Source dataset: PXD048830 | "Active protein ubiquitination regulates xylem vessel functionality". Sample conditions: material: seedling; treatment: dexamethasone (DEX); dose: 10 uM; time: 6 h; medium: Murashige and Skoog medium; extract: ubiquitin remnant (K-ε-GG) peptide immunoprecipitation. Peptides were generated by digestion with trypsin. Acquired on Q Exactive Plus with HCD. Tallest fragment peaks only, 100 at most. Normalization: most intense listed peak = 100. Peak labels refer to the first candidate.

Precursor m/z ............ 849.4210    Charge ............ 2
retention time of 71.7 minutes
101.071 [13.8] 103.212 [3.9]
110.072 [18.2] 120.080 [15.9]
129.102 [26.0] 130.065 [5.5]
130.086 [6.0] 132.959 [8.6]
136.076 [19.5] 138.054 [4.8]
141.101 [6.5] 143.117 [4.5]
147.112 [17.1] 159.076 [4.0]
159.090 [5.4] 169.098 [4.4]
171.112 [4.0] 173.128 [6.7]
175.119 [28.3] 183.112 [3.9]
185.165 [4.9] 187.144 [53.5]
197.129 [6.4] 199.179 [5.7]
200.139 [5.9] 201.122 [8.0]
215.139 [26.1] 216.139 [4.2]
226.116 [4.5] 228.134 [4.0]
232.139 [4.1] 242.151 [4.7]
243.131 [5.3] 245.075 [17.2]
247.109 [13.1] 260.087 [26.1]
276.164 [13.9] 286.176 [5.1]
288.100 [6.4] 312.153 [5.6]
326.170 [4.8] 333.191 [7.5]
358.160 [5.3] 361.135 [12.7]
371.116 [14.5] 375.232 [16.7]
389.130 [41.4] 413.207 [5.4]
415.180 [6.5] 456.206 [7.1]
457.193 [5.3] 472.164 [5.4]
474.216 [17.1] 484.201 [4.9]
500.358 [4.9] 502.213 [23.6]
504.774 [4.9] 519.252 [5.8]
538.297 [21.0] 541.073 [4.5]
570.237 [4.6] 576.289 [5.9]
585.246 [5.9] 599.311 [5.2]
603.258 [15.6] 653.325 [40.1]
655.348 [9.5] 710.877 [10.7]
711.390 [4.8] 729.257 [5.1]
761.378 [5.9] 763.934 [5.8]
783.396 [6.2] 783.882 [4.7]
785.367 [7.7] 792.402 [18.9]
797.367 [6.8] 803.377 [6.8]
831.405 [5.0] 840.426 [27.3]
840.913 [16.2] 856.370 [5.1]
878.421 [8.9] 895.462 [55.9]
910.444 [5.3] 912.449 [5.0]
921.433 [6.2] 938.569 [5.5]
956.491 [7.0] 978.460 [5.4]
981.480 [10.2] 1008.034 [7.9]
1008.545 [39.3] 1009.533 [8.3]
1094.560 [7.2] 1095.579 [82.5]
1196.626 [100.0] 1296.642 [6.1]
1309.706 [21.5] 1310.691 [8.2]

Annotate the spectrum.
imm. Y	136.076
int. SL-28	173.128
y1	175.119
int. SL-18	183.112
int. LT-28	187.144
int. LT-18	197.129
int. SL	201.122
int. LT	215.139
int. LT isotope	216.139
int. EL	243.131
int. DE	245.075
b3	260.087
y2	276.164
int. DEL	358.160
a4	361.135
b4-18	371.116
y3	375.232
b4	389.130
int. GDEL	415.180
a5	474.216
b5-18	484.201
b5	502.213
y7^2	504.774
y4	538.297
b6-18	585.246
b6	603.258
y5	653.325
y11-18^2	710.877
b8-18	785.367
b8	803.377
prec-17^2	840.913
y6	895.462
y7	1008.545
y8	1095.579
y9	1196.626
y10	1309.706

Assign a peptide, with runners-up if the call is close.
SGDELTSLK[+114.0429]DYVTR (0.99)

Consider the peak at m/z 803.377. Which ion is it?
What appears at m/z 803.377 is b8, namely the first 8 residues (SGDELTSL), charge 1+.

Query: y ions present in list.
y1, y2, y3, y4, y5, y6, y7, y8, y9 and y10.

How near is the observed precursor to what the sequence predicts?
theoretical_mz=849.4207; error=+0.4 ppm.

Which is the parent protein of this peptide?
Heat shock protein 90-2 (HSP90-2, P55737), residues 441 to 454; number of other genes with the same peptide: 10.